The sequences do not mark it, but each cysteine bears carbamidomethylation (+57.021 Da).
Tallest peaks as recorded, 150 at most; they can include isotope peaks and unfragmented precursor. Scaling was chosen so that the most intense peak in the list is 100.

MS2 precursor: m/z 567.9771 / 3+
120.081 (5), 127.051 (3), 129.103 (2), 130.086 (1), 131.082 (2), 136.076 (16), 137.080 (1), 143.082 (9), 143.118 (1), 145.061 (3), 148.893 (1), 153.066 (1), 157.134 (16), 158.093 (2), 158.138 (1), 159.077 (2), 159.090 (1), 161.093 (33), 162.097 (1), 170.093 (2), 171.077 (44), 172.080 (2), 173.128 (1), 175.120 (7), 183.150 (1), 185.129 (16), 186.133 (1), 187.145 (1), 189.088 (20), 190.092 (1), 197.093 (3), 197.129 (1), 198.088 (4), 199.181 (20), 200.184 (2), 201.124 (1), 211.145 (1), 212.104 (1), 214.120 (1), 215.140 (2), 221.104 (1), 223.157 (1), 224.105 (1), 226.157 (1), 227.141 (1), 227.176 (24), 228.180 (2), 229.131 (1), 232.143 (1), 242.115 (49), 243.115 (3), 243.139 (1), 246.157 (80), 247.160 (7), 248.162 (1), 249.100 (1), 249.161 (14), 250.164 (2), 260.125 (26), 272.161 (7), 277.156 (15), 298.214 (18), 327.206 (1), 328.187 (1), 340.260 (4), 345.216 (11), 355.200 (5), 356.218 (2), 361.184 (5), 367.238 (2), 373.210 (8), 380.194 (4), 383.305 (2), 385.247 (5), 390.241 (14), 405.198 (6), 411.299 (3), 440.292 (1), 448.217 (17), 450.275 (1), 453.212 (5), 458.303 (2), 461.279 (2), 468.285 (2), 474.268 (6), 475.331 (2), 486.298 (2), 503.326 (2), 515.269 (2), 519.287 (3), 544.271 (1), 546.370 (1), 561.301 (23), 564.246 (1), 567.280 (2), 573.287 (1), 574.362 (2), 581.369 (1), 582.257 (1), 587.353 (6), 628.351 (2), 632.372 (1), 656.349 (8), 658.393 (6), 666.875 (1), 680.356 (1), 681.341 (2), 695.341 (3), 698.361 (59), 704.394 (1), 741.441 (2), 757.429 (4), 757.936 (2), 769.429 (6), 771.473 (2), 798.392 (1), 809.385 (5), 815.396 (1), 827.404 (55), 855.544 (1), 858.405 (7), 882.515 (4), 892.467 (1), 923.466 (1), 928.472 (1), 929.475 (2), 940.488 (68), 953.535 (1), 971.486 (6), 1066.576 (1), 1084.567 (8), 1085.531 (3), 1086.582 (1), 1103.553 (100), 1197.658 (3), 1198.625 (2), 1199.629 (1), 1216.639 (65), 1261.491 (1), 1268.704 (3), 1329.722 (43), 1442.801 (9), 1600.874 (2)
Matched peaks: 131.082 internal-SA-CO, 136.076 Y immonium, 137.080 Y immonium 13C, 157.134 internal-AI-CO, 158.093 y1-NH3, 158.138 internal-AI-CO 13C, 159.077 internal-SA, 161.093 a2, 162.097 a2 13C, 171.077 b2-H2O, 172.080 b2-H2O 13C, 173.128 internal-LS-CO, 175.120 y1, 185.129 internal-AI, 186.133 internal-AI 13C, 189.088 b2, 190.092 b2 13C, 199.181 internal-IL-CO, 200.184 internal-IL-CO 13C, 201.124 internal-LS, 227.176 internal-IL, 228.180 internal-IL 13C, 229.131 y2-NH3, 242.115 b3-H2O, 243.115 b3-H2O 13C, 246.157 y2, 247.160 y2 13C, 248.162 y2 13C2, 249.161 internal-LY-CO, 250.164 internal-LY-CO 13C, 260.125 b3, 272.161 internal-SAI, 277.156 internal-LY, 298.214 internal-AIL, 340.260 internal-ILL, 345.216 a4, 355.200 b4-H2O, 361.184 y3, 373.210 b4, 380.194 internal-LEH, 385.247 internal-SAIL, 390.241 internal-LLY, 405.198 y7-H2O²⁺, 411.299 internal-AILL, 448.217 y4, 453.212 internal-HLSD, 458.303 a5, 468.285 b5-H2O, 486.298 b5, 503.326 internal-ILLY, 519.287 internal-LYLE, 544.271 y5-NH3, 561.301 y5, 581.369 b6-H2O, 680.356 y6-H2O, 681.341 y6-NH3, 698.361 y6, 757.429 y13²⁺, 757.936 y13²⁺ 13C, 827.404 y7, 923.466 y8-NH3, 940.488 y8, 1103.553 y9, 1198.625 y10-H2O, 1199.629 y10-H2O 13C, 1216.639 y10, 1329.722 y11, 1442.801 y12, 1600.874 y14
ID: TSAILLYLEHLSDAR
Confidence: 0.99
Lower-ranked matches: n/a
Mods: none
Theoretical neutral mass: 1700.9097 Da
Share of listed intensity explained: 86%
Cleavages seen: 14 of 14
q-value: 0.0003
Precursor neutral mass: 1700.909 Da
Order taken from the database: none

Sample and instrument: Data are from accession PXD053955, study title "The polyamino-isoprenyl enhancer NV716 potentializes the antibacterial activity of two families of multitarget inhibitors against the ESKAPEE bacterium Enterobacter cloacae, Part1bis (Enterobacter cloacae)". The biological material was derived from Enterobacter cloacae. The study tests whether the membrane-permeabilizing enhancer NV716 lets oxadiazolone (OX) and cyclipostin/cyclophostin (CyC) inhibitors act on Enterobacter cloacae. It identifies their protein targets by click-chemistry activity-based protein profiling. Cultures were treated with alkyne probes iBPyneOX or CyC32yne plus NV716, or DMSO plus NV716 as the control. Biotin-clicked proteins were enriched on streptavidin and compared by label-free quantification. The sample: strain: ATCC 23355; material: cell lysate; extract: streptavidin enrichment of click-labelled proteins. Protein digestion was performed with trypsin. The instrument used was Q Exactive Plus. Peaks come from MaxQuant's processed lists, in which most multiply charged fragments are given as 1+.